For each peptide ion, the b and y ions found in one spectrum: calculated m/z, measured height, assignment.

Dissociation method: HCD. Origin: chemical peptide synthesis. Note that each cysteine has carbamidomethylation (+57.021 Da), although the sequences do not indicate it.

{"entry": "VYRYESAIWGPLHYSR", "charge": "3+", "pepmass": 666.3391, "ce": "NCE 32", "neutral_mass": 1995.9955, "peakList": [[175.119, 11, "y1"], [262.151, 8, "y2"], [263.139, 5, "b2"], [281.640, 23, "y4++"], [338.182, 4, "y5++"], [386.709, 33, "y6++"], [399.693, 2, "b6++"], [415.219, 43, "y7++"], [419.240, 4, "b3"], [425.214, 26, "y3"], [435.211, 4, "b7++"], [508.259, 26, "y8++"], [562.273, 44, "y4"], [564.801, 2, "y9++"], [582.303, 1, "b4"], [584.793, 7, "b9++"], [613.304, 6, "b10++"], [661.830, 2, "b11++"], [675.357, 17, "y5"], [711.346, 7, "b5"], [772.410, 59, "y6"], [786.902, 3, "b13++"], [798.378, 10, "b6"], [829.432, 100, "y7"], [867.939, 4, "y14++"], [868.433, 7, "b14++"], [869.415, 81, "b7"], [949.471, 2, "y15++"], [982.499, 79, "b8"], [1015.511, 53, "y8"], [1128.595, 2, "y9"], [1168.579, 12, "b9"], [1225.600, 19, "b10"], [1435.737, 4, "b12"]]}

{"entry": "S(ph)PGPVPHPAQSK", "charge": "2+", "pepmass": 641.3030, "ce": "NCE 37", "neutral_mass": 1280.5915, "peakList": [[147.113, 10, "y1"], [234.145, 15, "y2"], [265.058, 11, "b2"], [322.080, 4, "b3"], [334.180, 5, "y6++"], [362.203, 7, "y3"], [382.706, 24, "y7++"], [433.241, 6, "y4"], [480.767, 6, "y9++"], [509.277, 4, "y10++"], [530.293, 100, "y5"], [557.804, 8, "y11++"], [667.352, 9, "y6"], [764.405, 90, "y7"], [863.473, 5, "y8"], [960.526, 40, "y9"], [1017.548, 10, "y10"]]}

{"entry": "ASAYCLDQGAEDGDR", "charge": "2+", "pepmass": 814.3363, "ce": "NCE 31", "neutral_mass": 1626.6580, "peakList": [[159.076, 6, "b2"], [175.119, 20, "y1"], [230.114, 13, "b3"], [347.167, 51, "y3"], [393.177, 9, "b4"], [462.194, 19, "y4"], [553.208, 6, "b5"], [591.237, 17, "y5"], [618.251, 6, "y11++"], [662.274, 16, "y6"], [666.292, 3, "b6"], [699.783, 4, "y12++"], [719.295, 67, "y7"], [781.319, 4, "b7"], [847.354, 46, "y8"], [962.381, 100, "y9"], [1075.465, 70, "y10"], [1235.496, 69, "y11"], [1398.559, 13, "y12"], [1469.596, 3, "y13"]]}

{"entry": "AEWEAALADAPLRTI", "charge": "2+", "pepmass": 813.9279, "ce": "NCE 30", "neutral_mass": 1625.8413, "peakList": [[201.087, 15, "b2"], [233.150, 3, "y2"], [387.166, 46, "b3"], [389.251, 10, "y3"], [502.335, 2, "y4"], [516.209, 22, "b4"], [587.246, 23, "b5"], [599.388, 58, "y5"], [658.283, 34, "b6"], [670.425, 79, "y6"], [713.888, 3, "y13++"], [771.367, 16, "b7"], [785.452, 58, "y7"], [842.404, 6, "b8"], [856.489, 100, "y8"], [957.431, 2, "b9"], [969.573, 67, "y9"], [1028.468, 2, "b10"], [1040.610, 53, "y10"], [1111.647, 44, "y11"], [1240.690, 18, "y12"], [1394.706, 2, "b13"], [1426.769, 4, "y13"]]}

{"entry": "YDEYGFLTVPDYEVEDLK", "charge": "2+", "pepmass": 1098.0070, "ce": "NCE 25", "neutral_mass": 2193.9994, "peakList": [[279.098, 4, "b2"], [375.224, 1, "y3"], [408.140, 11, "b3"], [504.266, 4, "y4"], [571.203, 4, "b4"], [628.225, 2, "b5"], [732.377, 1, "y6"], [775.293, 9, "b6"], [888.377, 7, "b7"], [895.441, 4, "y7"], [989.425, 6, "b8"], [1088.494, 12, "b9"], [1107.520, 100, "y9"], [1206.589, 22, "y10"], [1307.637, 40, "y11"], [1420.721, 22, "y12"], [1567.789, 5, "y13"], [1624.810, 11, "y14"]]}

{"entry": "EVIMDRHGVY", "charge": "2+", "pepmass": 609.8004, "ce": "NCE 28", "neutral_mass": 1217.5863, "peakList": [[182.081, 22, "y1"], [229.118, 56, "b2"], [281.150, 9, "y2"], [342.202, 21, "b3"], [439.203, 11, "y7++"], [469.729, 46, "b8++"], [475.230, 8, "y4"], [495.745, 67, "y8++"], [519.263, 47, "b9++"], [545.279, 12, "y9++"], [631.331, 24, "y5"], [744.371, 8, "b6"], [746.358, 40, "y6"], [877.398, 95, "y7"], [881.430, 10, "b7"], [938.451, 7, "b8"], [990.483, 100, "y8"], [1037.520, 6, "b9"]]}

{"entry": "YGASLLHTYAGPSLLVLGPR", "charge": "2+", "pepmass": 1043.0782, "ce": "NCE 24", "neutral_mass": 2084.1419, "peakList": [[175.119, 8, "y1"], [272.172, 6, "y2"], [329.193, 23, "y3"], [442.277, 21, "y4"], [492.245, 11, "b5"], [541.346, 18, "y5"], [605.329, 21, "b6"], [654.430, 10, "y6"], [740.917, 58, "y14++"], [742.388, 92, "b7"], [797.459, 27, "y15++"], [843.436, 55, "b8"], [854.001, 8, "y16++"], [897.517, 11, "y17++"], [933.036, 6, "y18++"], [951.599, 44, "y9"], [961.547, 7, "y19++"], [1006.499, 44, "b9"], [1008.620, 100, "y10"], [1077.536, 75, "b10"], [1079.657, 73, "y11"], [1134.558, 26, "b11"], [1242.720, 73, "y12"], [1343.768, 88, "y13"], [1480.827, 79, "y14"], [1593.911, 15, "y15"], [1756.963, 9, "b17"]]}

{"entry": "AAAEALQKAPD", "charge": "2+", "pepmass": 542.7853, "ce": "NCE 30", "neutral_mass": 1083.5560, "peakList": [[134.045, 9, "y1"], [143.081, 16, "b2"], [214.119, 11, "b3"], [231.098, 100, "y2"], [302.135, 9, "y3"], [343.161, 10, "b4"], [414.198, 7, "b5"], [430.230, 11, "y4"], [476.267, 5, "b10++"], [527.282, 5, "b6"], [558.288, 6, "y5"], [655.341, 5, "b7"], [671.372, 7, "y6"], [742.409, 11, "y7"], [854.473, 34, "b9"], [871.452, 6, "y8"], [942.489, 4, "y9"]]}

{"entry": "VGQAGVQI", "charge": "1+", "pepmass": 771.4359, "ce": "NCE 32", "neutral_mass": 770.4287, "peakList": [[157.097, 14, "b2"], [260.160, 36, "y2"], [285.156, 100, "b3"], [356.193, 51, "b4"], [359.229, 6, "y3"], [413.214, 63, "b5"], [416.250, 3, "y4"], [487.287, 7, "y5"], [512.283, 39, "b6"], [615.346, 3, "y6"], [640.341, 15, "b7"], [672.367, 2, "y7"]]}

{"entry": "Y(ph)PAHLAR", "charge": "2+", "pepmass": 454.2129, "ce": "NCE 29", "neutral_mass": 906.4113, "peakList": [[175.119, 12, "y1"], [246.156, 15, "y2"], [248.653, 23, "y4++"], [284.172, 18, "y5++"], [332.698, 100, "y6++"], [341.090, 20, "b2"], [359.240, 32, "y3"], [412.127, 3, "b3"], [496.299, 53, "y4"], [549.186, 10, "b4"], [567.336, 50, "y5"], [662.270, 6, "b5"], [664.389, 12, "y6"], [733.307, 3, "b6"]]}